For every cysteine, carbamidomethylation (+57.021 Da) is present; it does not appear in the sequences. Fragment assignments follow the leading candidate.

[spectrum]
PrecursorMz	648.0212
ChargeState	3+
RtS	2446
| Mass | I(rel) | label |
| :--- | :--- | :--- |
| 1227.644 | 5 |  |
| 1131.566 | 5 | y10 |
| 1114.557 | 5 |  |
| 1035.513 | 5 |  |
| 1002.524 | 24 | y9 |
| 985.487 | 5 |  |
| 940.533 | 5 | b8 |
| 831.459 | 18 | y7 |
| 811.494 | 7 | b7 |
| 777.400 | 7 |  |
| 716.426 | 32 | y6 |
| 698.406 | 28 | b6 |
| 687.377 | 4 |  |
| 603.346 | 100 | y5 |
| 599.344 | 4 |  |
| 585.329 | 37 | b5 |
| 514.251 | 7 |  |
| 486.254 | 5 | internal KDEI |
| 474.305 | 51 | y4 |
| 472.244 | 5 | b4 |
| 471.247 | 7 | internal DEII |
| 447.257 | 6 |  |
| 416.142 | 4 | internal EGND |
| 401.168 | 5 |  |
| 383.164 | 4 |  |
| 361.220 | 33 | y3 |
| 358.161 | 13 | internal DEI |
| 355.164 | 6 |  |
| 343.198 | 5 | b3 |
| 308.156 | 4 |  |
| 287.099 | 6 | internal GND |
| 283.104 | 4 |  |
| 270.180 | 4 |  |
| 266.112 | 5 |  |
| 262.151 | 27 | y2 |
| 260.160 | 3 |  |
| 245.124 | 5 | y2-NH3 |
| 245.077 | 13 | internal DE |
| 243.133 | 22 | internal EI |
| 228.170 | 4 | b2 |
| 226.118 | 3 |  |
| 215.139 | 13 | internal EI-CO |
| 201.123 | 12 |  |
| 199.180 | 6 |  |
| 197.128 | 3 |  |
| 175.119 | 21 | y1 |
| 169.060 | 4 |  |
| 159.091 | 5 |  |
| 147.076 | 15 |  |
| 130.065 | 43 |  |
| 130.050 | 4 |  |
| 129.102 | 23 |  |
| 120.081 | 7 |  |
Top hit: VKDEIILEGNDIELVSR (99%)
Bonds covered: 14 of 16
Measured neutral mass: 1941.042 Da
Order not shown by the fragments: V1-K2, G9-N10

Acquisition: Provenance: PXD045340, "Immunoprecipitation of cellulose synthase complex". Sample species: Arabidopsis thaliana. Digestion: trypsin. Instrument used: Q Exactive. Fragmentation used: HCD.